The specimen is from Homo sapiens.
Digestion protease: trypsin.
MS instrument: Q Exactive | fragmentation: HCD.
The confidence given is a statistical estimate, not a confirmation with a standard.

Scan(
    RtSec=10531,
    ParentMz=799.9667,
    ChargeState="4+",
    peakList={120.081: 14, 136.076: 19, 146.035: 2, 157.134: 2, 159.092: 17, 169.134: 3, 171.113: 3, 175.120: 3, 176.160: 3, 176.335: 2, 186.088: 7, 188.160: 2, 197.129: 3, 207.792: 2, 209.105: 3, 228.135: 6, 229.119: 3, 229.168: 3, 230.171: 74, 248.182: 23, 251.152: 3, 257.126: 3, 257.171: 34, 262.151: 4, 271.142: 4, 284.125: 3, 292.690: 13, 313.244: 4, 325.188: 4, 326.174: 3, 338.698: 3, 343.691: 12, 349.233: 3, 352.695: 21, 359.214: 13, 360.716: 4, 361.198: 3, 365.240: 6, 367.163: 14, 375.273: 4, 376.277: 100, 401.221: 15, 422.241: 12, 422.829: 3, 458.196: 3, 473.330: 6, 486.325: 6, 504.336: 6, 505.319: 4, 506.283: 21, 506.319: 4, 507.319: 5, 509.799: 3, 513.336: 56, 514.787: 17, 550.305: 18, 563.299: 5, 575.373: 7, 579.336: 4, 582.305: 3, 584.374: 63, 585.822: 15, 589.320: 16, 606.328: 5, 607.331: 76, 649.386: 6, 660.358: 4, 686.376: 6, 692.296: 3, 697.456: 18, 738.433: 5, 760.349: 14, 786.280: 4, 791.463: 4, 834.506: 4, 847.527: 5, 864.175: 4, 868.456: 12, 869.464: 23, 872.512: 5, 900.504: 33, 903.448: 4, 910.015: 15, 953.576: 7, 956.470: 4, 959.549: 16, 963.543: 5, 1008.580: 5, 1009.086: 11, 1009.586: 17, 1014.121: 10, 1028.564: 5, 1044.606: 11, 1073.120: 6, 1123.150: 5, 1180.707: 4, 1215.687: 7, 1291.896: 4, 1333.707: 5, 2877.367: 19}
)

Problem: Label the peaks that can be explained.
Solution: 376.28 y1, 607.33 b3, 230.17 whole tag, 584.37 y3, 513.34 y2, 257.17 y2++, 900.50 b6, 506.28 b2, 136.08 immonium Y, 697.46 y4, 1009.59 b14++ 13C, 589.32 b3-H2O, 959.55 b13++, 910.02 b12++, 120.08 immonium F, 359.21 b1, 292.69 y3++, 422.24 int. PPVQ, 1009.09 b14++, 1044.61 b15++, 1014.12 y15++, 953.58 y7, 186.09 int. AN, 1073.12 b16++, 686.38 b4-H2O, 228.14 int. VQ, 649.39 int. YQK(+229.16), 486.33 int. QK(+229.16), 1028.56 b7, 1333.71 b10, 872.51 a6, 579.34 a3, 864.18 y21+++, 1180.71 y10, 325.19 int. PVQ, 271.14 int. QAA, 349.23 y4++, 257.13 int. ANA, 171.11 int. VA, 169.13 int. PV-CO, 209.11 int. AH, 197.13 int. PV

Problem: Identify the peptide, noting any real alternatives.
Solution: (+229.16)-EFTPPVQAAYQK(+229.16)VVAGVANALAHK(+229.16) - 99%

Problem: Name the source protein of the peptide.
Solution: Hemoglobin subunit beta (HBB, P68871), residues 122 to 145.

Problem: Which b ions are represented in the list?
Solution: b1, b2, b3, b6, b7, b10, b12, b13, b14, b15 and b16.

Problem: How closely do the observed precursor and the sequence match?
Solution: Using the theoretical m/z of 799.9667, one obtains an error of 0.0 ppm.